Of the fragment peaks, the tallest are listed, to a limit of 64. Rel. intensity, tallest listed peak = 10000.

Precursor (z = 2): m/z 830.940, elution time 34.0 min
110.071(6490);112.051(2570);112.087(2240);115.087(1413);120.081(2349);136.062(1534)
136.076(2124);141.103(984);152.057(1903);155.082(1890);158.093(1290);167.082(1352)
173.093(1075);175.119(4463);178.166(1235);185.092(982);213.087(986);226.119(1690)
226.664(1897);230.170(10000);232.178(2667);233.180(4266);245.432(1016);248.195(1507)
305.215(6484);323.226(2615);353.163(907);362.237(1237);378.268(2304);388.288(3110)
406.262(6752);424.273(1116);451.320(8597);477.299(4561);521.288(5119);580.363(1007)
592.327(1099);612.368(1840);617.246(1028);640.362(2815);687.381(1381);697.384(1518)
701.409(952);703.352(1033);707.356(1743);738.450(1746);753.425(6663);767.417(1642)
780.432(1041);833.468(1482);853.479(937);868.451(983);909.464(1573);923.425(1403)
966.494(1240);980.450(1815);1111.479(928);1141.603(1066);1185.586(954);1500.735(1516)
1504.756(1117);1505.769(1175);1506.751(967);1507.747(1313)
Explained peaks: 451.32 (y1 +K[TMTpro]) | 738.45 (y4 +GMV) | 853.48 (y5 +D) | 406.26 (b1 +[TMTpro]-T) | 521.29 (b2 +N[Deamidated]) | 592.33 (b3 +A) | 707.36 (b4 +D) | 923.43 (b6 +TD) | 980.45 (b7 +G) | 378.27 (a1) | 305.22 (intact tag)
Call: [TMTpro]-TN[Deamidated]ADTDGMVK[TMTpro], 0.99
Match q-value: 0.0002
Protein's organism: Homo sapiens
Order not shown by the fragments: M8-V9

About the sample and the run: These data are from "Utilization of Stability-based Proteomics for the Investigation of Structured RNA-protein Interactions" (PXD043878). Source organism: Homo sapiens. Digested with trypsin. Mass spectrometer Orbitrap Exploris 480, fragmentation HCD.